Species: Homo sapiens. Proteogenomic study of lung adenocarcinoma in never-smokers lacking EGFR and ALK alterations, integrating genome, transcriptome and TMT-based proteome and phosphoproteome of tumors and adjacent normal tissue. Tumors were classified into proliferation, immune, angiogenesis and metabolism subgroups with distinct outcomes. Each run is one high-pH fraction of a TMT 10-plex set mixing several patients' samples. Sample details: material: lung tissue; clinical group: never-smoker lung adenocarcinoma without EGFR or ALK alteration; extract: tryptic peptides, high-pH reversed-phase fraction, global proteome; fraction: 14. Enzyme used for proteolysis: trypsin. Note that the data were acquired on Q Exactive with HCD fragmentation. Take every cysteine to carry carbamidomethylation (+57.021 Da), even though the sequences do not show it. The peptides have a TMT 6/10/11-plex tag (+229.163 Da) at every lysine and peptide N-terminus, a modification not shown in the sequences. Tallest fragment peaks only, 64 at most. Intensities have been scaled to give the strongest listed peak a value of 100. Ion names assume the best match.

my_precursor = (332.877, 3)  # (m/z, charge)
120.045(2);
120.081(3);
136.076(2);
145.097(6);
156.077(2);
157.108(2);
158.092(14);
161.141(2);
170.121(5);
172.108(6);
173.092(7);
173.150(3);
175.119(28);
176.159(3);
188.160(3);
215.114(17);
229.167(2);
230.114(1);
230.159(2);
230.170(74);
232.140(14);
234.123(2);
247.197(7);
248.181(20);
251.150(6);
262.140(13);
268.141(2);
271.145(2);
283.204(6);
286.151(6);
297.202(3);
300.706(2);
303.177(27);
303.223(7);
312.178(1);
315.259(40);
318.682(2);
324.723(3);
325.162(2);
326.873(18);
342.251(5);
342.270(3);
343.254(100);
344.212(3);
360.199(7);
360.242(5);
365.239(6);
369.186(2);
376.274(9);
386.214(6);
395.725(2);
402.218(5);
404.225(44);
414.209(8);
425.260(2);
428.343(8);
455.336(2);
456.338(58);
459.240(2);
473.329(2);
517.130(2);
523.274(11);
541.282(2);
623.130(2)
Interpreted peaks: 175.12 y1, 232.14 y2, 303.18 y3, 404.23 y4, 541.28 y5, 271.15 y5^2, 343.25 b1, 456.34 b2, 297.20 b3^2, 157.11 y1-H2O, 158.09 y1-NH3, 215.11 y2-NH3, 286.15 y3-NH3, 386.21 y4-H2O, 523.27 y5-H2O, 262.14 y5-H2O^2, 318.68 y6-H2O^2, 315.26 a1, 428.34 a2, 326.87 parent-H2O^3, 145.10 internal TA-CO, 173.09 internal TA, 230.11 internal TAG, 251.15 internal LH, 230.17 cleaved tag
Best candidate: LLHTAGR
Confidence: toss-up
Runners-up: IIHTAGR [toss-up]